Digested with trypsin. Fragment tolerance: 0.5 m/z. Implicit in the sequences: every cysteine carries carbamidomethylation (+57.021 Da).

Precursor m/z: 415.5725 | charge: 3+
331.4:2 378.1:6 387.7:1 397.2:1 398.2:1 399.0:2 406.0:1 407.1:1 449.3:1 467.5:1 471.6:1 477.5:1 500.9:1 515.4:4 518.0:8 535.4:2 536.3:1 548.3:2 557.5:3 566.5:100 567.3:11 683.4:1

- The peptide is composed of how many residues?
  10 amino acid residues.

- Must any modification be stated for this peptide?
  No reportable modification.

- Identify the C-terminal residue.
  Lysine, i.e. K.

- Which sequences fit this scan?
  IPTHLFEFIK
Estimated confidence: 0.99

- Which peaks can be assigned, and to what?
  y6²⁺ (399.0) | y8²⁺ (518.0) | y9²⁺ (566.5) | y9³⁺ (378.1) | y9-H2O²⁺ (557.5)

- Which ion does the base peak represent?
  The peak at m/z 566.5 is assigned to y9²⁺, which represents the last 9 residues (PTHLFEFIK), charge 2+.